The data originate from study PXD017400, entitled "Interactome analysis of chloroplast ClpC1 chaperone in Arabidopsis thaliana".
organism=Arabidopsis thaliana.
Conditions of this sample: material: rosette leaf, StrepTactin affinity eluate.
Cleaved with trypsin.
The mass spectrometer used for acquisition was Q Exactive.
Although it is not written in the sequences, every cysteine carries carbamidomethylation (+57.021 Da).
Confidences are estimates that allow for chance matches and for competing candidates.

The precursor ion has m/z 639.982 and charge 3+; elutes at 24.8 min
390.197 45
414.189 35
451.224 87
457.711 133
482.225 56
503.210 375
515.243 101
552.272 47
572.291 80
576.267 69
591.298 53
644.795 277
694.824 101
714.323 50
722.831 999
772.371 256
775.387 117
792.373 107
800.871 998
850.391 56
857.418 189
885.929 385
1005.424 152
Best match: FGLGVGVHNEEGRDEFR (very strong, 99%)
Elemental formula: C83H124N26O27
Monoisotopic mass: 1916.9129 Da
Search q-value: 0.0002
Stretches of unproven order: G6-V7, N9-E11, G12-D14, E15-R17
Annotated peaks:
y12^2+ 722.83
y14^2+ 800.87
y16^2+ 885.93
y10^2+ 644.80
y13^2+ 772.37
y15^2+ 857.42
y14-NH3^2+ 792.37
y3 451.22
y9^2+ 576.27
y12-NH3^2+ 714.32
y6^2+ 390.20